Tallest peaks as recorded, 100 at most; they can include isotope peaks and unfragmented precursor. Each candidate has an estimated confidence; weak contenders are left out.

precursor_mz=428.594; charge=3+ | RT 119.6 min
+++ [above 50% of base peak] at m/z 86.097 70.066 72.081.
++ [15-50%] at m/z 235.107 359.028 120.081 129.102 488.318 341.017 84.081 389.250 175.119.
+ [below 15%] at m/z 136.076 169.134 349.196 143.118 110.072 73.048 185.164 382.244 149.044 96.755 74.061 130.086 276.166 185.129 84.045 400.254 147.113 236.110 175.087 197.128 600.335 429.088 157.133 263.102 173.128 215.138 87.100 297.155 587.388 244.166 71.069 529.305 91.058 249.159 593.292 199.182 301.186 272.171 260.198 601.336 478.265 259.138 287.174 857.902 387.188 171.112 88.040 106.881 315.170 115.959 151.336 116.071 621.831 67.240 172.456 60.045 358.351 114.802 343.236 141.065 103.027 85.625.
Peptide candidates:
1. TGKIEAPVVITR (99%)
Mods: none; Elemental formula: C57H102N16O17; Calculated mass: 1282.7609 Da; Matched intensity: 56%; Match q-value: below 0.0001; Protein match: Urocanate hydratase (TRIADDRAFT_36098, B3S0X0); Position in protein: 533-544
Ions assigned:
70.066 immonium P
71.069 immonium P M+1
72.081 immonium V
74.061 a1
84.045 immonium E-H2O
84.081 immonium K-NH3
86.097 immonium L/I
87.100 immonium L/I M+1
141.065 b2-H2O
169.134 internal PV-CO
175.119 y1
197.128 internal PV
215.138 internal IT
259.138 y2-NH3
276.166 y2
287.174 b3
349.196 b7++
382.244 b4-H2O
389.250 y3
400.254 b4
488.318 y4
529.305 b5
587.388 y5
600.335 b6
601.336 b6 M+1

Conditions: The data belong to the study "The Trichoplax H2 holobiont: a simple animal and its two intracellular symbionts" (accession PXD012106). The analysed material came from Trichoplax sp. H2. Recorded for this sample: material: whole animals. Digestion of the proteins employed trypsin. The spectra come from Q Exactive, and fragmentation was by HCD.